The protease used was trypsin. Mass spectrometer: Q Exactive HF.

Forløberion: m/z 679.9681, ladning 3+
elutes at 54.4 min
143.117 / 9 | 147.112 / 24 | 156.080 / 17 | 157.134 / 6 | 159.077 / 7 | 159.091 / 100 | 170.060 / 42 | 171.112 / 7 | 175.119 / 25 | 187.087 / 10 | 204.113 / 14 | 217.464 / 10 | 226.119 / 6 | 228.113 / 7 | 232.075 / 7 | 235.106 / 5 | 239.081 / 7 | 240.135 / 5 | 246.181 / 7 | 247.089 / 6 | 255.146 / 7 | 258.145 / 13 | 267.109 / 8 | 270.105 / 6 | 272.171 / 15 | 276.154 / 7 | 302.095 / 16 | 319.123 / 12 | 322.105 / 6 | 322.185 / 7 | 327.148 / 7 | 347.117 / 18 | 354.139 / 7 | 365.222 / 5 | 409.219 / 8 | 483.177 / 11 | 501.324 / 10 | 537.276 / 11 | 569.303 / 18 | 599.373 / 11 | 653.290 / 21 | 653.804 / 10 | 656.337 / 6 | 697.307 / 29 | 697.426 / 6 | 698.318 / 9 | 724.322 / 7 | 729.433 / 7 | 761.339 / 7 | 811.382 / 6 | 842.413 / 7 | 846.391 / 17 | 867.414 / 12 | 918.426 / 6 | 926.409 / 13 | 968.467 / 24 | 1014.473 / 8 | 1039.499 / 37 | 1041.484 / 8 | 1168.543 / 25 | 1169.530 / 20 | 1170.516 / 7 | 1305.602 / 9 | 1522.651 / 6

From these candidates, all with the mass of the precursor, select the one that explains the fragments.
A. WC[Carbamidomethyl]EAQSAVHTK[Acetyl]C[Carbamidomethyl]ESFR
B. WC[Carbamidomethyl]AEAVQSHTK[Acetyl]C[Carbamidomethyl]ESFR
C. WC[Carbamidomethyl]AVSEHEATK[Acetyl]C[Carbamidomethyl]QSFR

Answer: C

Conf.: highly likely, 90%
Peak labels:
175.119  y1 +R
322.185  y2 +F
409.219  y3 +S
537.276  y4 +Q
697.307  y5 +C[Carbamidomethyl]
867.414  y6 +K[Acetyl]
968.467  y7 +T
1039.499  y8 +A
1168.543  y9 +E
1305.602  y10 +H
761.339  y12++ +SE
846.391  y14++ +AV
926.409  y15++ +C[Carbamidomethyl]
347.117  b2 +WC[Carbamidomethyl]
319.123  a2
171.112  AV internal
232.075  C[Carbamidomethyl]A internal
235.106  SF internal
240.135  AVS-H2O internal
258.145  AVS internal
267.109  EH internal
354.139  SEH internal
143.117  Imm-K(ac)
159.091  Imm-W